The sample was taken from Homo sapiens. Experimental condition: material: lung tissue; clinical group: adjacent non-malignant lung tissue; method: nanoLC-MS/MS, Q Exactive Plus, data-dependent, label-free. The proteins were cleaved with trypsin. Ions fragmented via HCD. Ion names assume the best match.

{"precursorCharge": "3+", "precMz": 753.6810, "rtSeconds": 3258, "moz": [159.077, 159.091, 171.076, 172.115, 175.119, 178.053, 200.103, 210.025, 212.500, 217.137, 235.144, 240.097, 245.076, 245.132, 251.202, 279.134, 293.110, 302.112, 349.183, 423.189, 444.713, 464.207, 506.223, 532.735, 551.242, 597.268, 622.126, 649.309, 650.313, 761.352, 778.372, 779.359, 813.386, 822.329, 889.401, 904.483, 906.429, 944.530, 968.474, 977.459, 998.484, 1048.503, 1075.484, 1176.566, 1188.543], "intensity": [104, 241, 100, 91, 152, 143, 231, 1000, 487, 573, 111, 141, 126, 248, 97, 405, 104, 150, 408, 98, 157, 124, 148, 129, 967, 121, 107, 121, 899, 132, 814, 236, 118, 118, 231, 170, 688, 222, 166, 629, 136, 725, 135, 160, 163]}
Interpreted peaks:
m/z 175.119: y1
m/z 349.183: y3
m/z 464.207: y4
m/z 551.242: y5
m/z 650.313: y6
m/z 778.372: y7
m/z 906.429: y8
m/z 977.459: y9
m/z 1048.503: y10
m/z 1176.566: y11
m/z 245.132: b2
m/z 761.352: y7-NH3
m/z 889.401: y8-NH3
m/z 444.713: y8-H2O²⁺
m/z 649.309: b6-H2O
m/z 217.137: a2
m/z 159.077: int. SA
m/z 200.103: int. AQ
m/z 423.189: int. STAY
Rank 1: MLSTAYEQSAQAAQQVSDSSR as its M+1 isotope
Assignment confidence: 85%
Mods: none
Elemental formula: C91H148N28O37S
Theoretical neutral mass: 2257.0281 Da
Protein's organism: Homo sapiens
Neutral mass: 2258.021 Da (M+1 peak)
Order not shown by the fragments: M1-L2, S3-A10